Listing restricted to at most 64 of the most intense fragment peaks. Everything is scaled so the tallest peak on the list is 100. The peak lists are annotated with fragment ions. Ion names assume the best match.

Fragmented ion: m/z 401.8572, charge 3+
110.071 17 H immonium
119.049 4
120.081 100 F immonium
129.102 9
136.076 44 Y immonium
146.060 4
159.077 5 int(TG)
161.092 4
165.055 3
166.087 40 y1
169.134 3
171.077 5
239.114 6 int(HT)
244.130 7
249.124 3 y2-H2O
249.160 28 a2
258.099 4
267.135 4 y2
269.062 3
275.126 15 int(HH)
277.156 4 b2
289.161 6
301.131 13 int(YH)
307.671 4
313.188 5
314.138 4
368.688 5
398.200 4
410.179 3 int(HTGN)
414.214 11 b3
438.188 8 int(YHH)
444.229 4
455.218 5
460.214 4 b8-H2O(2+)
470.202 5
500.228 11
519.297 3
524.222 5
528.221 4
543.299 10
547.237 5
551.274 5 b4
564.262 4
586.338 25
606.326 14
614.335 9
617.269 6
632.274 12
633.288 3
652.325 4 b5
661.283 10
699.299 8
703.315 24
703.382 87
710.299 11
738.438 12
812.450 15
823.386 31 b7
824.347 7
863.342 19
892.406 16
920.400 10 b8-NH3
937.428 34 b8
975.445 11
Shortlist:
#1 IYHHTGNNTF 99%
Mods: none | Calculated mass: 1202.5469 Da | Precursor error: +2.4 ppm | Explained intensity: 48% | Protein: Protein enabled homolog (ENAH, Q8N8S7) | Neutral mass: 1202.550 Da | Order not fixed by the main ion series: I1-Y2, G6-N7

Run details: In terms of species, the sample is from Homo sapiens. Sample conditions: material: primary tumor tissue (colon); clinical group: colorectal adenocarcinoma; extract: HLA class I peptides (W6/32 immunoprecipitation). No protease was used to prepare these peptides. Instrument = Orbitrap Ascend.